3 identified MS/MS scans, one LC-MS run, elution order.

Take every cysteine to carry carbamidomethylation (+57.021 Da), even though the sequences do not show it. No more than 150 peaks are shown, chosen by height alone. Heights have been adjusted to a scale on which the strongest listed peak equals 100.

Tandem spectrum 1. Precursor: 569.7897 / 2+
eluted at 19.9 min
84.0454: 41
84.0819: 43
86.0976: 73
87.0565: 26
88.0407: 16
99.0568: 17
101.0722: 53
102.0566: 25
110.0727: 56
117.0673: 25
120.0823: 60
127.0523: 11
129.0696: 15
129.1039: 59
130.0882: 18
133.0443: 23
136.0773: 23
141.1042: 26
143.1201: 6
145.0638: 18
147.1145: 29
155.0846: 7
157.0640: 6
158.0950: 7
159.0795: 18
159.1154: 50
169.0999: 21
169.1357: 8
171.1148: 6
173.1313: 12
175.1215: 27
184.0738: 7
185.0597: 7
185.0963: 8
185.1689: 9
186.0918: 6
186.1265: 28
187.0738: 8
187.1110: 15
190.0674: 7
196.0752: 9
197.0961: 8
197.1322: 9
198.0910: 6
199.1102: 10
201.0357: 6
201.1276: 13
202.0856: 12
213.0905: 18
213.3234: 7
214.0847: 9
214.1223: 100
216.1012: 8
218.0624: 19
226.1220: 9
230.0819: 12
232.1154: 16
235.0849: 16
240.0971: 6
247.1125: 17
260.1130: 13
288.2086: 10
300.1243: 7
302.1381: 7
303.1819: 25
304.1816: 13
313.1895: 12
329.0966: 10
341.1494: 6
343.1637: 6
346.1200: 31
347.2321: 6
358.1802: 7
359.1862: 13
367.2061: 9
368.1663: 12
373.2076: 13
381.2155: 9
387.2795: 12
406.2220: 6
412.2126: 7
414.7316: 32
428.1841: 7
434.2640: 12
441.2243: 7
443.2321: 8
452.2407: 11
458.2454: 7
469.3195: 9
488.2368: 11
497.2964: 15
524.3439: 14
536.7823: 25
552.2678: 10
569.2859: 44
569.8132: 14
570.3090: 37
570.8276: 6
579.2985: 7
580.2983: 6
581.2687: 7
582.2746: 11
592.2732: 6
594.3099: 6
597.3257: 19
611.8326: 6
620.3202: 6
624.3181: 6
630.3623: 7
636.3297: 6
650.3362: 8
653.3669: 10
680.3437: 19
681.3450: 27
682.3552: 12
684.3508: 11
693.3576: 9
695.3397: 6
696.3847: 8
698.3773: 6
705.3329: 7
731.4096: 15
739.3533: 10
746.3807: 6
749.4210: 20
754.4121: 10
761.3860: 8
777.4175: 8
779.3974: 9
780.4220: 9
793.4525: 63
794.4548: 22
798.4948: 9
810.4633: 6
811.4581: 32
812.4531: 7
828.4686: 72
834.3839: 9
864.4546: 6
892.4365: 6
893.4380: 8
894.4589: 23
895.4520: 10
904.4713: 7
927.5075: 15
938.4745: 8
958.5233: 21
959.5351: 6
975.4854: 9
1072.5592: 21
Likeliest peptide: CGQPVYSSLK (confidence 90%)
Assignments: 147.1145 (y1), 347.2321 (y3), 434.2640 (y4), 597.3257 (y5), 696.3847 (y6), 793.4525 (y7), 218.0624 (b2), 346.1200 (b3), 129.1039 (y1-18), 130.0882 (y1-17), 904.4713 (y8-17), 329.0966 (b3-17), 133.0443 (a1), 190.0674 (a2), 84.0454 (immonium Q-17), 84.0819 (immonium K-17), 86.0976 (immonium L/I), 101.0722 (immonium Q), 136.0773 (immonium Y), 794.4548 (y7 M+1)

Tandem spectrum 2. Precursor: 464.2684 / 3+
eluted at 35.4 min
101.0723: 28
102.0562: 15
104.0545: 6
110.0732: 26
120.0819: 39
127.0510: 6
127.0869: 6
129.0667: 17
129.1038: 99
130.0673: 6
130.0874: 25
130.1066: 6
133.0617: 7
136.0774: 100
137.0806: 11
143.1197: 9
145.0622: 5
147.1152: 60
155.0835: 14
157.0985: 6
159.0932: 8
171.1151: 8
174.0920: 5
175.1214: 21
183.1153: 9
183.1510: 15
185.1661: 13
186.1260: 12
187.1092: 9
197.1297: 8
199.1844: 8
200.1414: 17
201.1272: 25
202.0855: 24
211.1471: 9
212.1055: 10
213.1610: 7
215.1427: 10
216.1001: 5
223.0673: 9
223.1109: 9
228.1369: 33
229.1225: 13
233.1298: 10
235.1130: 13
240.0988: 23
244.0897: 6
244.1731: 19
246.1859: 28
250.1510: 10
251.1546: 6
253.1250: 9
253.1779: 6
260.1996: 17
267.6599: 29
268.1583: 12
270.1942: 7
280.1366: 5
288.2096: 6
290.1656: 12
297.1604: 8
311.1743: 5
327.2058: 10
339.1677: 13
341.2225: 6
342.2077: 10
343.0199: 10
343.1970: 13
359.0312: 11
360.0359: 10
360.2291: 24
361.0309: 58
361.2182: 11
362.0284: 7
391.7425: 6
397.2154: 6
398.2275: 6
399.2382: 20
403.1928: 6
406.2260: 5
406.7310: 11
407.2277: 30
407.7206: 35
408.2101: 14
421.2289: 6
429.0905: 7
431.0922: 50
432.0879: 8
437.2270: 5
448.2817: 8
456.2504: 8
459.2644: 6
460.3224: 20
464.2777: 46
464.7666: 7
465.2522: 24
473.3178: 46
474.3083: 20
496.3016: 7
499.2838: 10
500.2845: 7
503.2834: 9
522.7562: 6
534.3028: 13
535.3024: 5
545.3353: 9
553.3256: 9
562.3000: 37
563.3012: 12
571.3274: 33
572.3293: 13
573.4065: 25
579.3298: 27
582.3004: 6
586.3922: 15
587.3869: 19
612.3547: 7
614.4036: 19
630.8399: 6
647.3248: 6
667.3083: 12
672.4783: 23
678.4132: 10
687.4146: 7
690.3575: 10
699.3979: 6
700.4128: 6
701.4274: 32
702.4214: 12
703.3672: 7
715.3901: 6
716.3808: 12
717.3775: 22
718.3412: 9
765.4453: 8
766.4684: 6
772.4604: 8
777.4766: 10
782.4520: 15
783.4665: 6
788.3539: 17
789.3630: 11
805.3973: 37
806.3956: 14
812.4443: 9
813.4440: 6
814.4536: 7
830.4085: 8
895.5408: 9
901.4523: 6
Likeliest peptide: LREYQDLLNVK (confidence 99%)
Assignments: 147.1152 (y1), 246.1859 (y2), 360.2291 (y3), 473.3178 (y4), 586.3922 (y5), 701.4274 (y6), 270.1942 (b2), 399.2382 (b3), 562.3000 (b4), 690.3575 (b5), 805.3973 (b6), 403.1928 (b6(2+)), 129.1038 (y1-18), 130.0874 (y1-17), 343.1970 (y3-17), 342.2077 (y6-18(2+)), 812.4443 (y7-17), 406.7310 (y7-17(2+)), 630.8399 (y10-17(2+)), 127.0869 (b2-17(2+)), 788.3539 (b6-17), 901.4523 (b7-17), 327.2058 (internal LNV), 341.2225 (internal LLN), 456.2504 (internal DLLN), 101.0723 (immonium Q), 102.0562 (immonium E), 136.0774 (immonium Y), 130.1066 (y1-18 M+1), 137.0806 (immonium Y M+1), 563.3012 (b4 M+1), 789.3630 (b6-17 M+1), 806.3956 (b6 M+1), 813.4440 (y7-17 M+1)

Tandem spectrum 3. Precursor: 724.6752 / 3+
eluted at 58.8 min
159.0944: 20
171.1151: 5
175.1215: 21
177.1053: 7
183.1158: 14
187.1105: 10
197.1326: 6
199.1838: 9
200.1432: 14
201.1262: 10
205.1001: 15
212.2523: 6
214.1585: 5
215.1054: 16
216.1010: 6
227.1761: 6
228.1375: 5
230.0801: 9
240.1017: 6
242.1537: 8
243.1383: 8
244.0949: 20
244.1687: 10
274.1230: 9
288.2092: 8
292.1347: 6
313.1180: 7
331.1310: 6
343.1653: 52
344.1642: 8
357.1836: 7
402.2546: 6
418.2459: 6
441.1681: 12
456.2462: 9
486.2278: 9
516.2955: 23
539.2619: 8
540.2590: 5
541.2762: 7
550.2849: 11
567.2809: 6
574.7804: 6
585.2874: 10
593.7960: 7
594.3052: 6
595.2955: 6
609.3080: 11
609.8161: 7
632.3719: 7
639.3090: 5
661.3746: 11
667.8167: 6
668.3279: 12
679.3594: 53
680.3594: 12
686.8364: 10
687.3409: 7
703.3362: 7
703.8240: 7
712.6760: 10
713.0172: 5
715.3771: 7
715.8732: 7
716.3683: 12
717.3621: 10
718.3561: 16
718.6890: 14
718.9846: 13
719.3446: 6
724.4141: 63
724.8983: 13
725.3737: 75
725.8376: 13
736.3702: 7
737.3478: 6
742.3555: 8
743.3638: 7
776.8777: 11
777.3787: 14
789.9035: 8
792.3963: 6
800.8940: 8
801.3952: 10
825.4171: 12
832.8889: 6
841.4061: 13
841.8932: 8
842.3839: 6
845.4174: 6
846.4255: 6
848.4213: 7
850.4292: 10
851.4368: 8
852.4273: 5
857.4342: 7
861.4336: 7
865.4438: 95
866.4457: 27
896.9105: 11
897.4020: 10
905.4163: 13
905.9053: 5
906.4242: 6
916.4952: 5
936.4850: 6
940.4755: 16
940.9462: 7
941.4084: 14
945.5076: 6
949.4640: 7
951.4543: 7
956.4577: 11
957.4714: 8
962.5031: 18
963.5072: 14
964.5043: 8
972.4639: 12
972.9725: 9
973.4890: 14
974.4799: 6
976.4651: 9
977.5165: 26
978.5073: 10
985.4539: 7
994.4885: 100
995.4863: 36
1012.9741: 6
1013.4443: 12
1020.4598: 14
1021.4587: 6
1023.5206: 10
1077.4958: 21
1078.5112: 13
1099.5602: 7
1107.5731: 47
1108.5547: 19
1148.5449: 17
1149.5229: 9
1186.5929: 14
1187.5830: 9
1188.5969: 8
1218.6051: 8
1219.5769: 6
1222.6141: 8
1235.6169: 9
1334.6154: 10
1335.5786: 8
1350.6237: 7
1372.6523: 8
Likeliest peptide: FGSAQEFAWAHDSSEYAIR (confidence 99%)
Assignments: 175.1215 (y1), 288.2092 (y2), 825.4171 (y7), 1077.4958 (y9), 539.2619 (y9(2+)), 1148.5449 (y10), 574.7804 (y10(2+)), 1334.6154 (y11), 667.8167 (y11(2+)), 703.3362 (y12(2+)), 776.8777 (y13(2+)), 841.4061 (y14(2+)), 905.4163 (y15(2+)), 940.9462 (y16(2+)), 1012.9741 (y18(2+)), 205.1001 (b2), 292.1347 (b3), 832.8889 (y14-17(2+)), 896.9105 (y15-17(2+)), 274.1230 (b3-18), 177.1053 (a2), 718.9846 (precursor-17(3+)), 159.0944 (immonium W), 777.3787 (y13(2+) M+1)

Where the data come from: Origin (species): Homo sapiens. Sample conditions: strain: HK-2; material: cells; treatment: sodium oxalate. For digestion, trypsin was used. Instrument: Q Exactive, HCD.